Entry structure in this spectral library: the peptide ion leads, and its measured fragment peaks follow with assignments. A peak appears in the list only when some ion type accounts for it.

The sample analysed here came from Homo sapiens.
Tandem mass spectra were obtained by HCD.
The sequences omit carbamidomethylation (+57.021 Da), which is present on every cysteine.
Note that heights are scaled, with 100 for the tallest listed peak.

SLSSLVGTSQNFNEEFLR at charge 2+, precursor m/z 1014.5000
173.128 / 11 "a2",
175.119 / 15 "y1",
201.123 / 32 "b2",
270.145 / 12 "b3-H2O",
288.157 / 11 "b3",
357.177 / 15 "b4-H2O",
387.224 / 8 "int. SSLV",
435.269 / 12 "y3",
470.258 / 15 "b5-H2O",
488.269 / 8 "b5",
807.396 / 8 "y6",
1068.503 / 16 "y8",
1283.601 / 38 "y10",
1384.639 / 13 "y11",
1441.664 / 100 "y12",
1540.734 / 43 "y13"
Confidence: firm

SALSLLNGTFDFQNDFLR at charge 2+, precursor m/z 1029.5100
159.076 / 13 "b2",
173.128 / 15 "int. LS-CO",
175.119 / 28 "y1",
183.113 / 17 "int. LS-H2O",
201.123 / 15 "int. LS",
228.134 / 14 "int. LN",
341.182 / 51 "b4-H2O",
359.196 / 14 "b4",
454.264 / 24 "b5-H2O",
472.274 / 13 "b5",
664.353 / 17 "y5",
939.465 / 50 "y7",
1201.552 / 22 "y9",
1302.598 / 16 "y10",
1359.632 / 78 "y11",
1473.681 / 100 "y12"
Confidence: good

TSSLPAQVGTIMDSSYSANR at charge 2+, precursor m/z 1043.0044
169.098 / 2 "int. PA",
175.119 / 5 "y1",
189.087 / 5 "b2",
258.109 / 30 "b3-H2O",
276.119 / 11 "b3",
289.162 / 7 "y2",
297.156 / 40 "int. PAQ",
361.208 / 7 "a4",
371.193 / 13 "b4-H2O",
389.203 / 3 "b4",
396.224 / 14 "int. PAQV",
447.230 / 10 "y4",
539.283 / 6 "b6-H2O",
610.294 / 6 "y5",
667.343 / 3 "b7-H2O",
685.349 / 2 "b7",
697.328 / 7 "y6",
766.411 / 10 "b8-H2O",
784.359 / 21 "y7",
784.421 / 11 "b8",
839.895 / 7 "y16-H2O²⁺",
840.390 / 11 "y16-NH3²⁺",
848.902 / 57 "y16²⁺",
896.929 / 2 "y17-NH3²⁺",
899.385 / 22 "y8",
905.443 / 8 "y17²⁺",
924.478 / 3 "b10-H2O",
1030.426 / 45 "y9",
1034.492 / 6 "p-NH3²⁺",
1143.510 / 19 "y10",
1244.561 / 12 "y11",
1283.564 / 5 "y12-H2O",
1301.579 / 100 "y12",
1400.647 / 39 "y13",
1510.692 / 2 "y14-H2O",
1528.703 / 8 "y14",
1599.736 / 6 "y15",
1679.768 / 2 "y16-NH3",
1696.796 / 47 "y16"
Confidence: firm